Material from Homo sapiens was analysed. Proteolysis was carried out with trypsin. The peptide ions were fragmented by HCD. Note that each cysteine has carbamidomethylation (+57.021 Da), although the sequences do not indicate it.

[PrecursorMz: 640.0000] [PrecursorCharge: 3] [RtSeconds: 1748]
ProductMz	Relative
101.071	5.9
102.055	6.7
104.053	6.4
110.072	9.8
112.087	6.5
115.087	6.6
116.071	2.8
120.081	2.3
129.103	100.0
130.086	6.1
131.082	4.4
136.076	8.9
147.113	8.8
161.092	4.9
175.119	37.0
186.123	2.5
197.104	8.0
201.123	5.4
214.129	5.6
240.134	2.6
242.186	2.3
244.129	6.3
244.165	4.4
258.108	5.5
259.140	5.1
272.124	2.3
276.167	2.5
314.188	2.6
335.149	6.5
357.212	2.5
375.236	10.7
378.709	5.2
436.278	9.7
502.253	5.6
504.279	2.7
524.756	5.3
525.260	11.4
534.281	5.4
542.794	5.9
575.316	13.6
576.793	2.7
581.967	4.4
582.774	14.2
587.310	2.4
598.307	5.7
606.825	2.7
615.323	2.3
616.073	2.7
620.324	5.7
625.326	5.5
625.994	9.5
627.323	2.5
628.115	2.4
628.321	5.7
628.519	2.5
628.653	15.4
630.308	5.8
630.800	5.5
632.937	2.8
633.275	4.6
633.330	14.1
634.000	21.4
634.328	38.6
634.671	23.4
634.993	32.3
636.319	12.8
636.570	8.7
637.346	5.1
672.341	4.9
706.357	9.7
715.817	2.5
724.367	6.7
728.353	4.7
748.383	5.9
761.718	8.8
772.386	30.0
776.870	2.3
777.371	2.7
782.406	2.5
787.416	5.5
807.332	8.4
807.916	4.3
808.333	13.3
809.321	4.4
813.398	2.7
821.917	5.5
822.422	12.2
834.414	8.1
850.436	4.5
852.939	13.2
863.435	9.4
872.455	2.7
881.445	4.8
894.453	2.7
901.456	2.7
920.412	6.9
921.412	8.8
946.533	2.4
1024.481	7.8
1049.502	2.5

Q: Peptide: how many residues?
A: Its length is 16 residues.

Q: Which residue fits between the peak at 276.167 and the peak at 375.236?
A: The separation is 99.069, consistent with valine (V) at residue mass 99.068.

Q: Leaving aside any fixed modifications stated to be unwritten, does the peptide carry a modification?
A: None to report.

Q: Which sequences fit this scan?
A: {"GRKERESLQQMAEVTR": "firm"}

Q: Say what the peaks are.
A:
mz,ion
175.119,y1 +R
276.167,y2 +T
375.236,y3 +V
504.279,y4 +E
575.316,y5 +A
706.357,y6 +M
834.414,y7 +Q
724.367,y12++
852.939,y14++ +KE
214.129,b2 +GR
314.188,b5++ +KER
378.709,b6++ +E
542.794,b9++ +SLQ
606.825,b10++ +Q
672.341,b11++ +M
772.386,b13++ +AE
821.917,b14++ +V
872.455,b15++ +T
259.140,y2-NH3
244.129,y4-NH3++
197.104,b2-NH3
534.281,b9-NH3++
598.307,b10-NH3++
813.398,b14-NH3++
863.435,b15-H2O++
634.000,p-H2O+++
634.328,p-NH3+++
101.071,Q immonium
102.055,E immonium
104.053,M immonium
112.087,R-NH3 immonium

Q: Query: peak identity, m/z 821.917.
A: Identity of m/z 821.917: b14++ - the first 14 residues (GRKERESLQQMAEV), charge 2+.

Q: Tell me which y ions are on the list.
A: y1, y2, y3, y4, y5, y6, y7, y12 and y14.

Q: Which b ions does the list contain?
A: b2, b5, b6, b9, b10, b11, b13, b14 and b15.

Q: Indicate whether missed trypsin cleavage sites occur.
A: The count is 3, after R2, K3 and R5.